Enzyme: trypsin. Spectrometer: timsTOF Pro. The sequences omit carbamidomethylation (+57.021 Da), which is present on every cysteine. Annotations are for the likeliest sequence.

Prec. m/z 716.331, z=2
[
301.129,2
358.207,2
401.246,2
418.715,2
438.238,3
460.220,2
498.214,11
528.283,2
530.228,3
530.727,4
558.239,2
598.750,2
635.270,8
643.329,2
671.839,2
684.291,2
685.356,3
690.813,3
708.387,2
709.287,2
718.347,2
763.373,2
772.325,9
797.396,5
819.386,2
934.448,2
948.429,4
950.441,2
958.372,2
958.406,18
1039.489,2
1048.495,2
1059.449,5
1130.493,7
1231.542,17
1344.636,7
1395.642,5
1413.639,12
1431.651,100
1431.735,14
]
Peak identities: y3 +YCR 498.21, y4 +H 635.27, y5 +H 772.33, y6 +W 958.41, y7 +T 1059.45, y7^2 530.23, y8 +A 1130.49, y9 +T 1231.54, y10 +L 1344.64, b7 797.40, b8 +H 934.45, p 1431.65, int TATW 460.22, y7^2 iso1 530.73
Possible peptides:
#1 SLTATWHHYCR, 99%
PTMs: only the fixed ones; Calculated mass: 1430.6514 Da; Matched intensity: 71%; Cleavages seen: 8 of 10; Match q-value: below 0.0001; Neutral mass: 1430.647 Da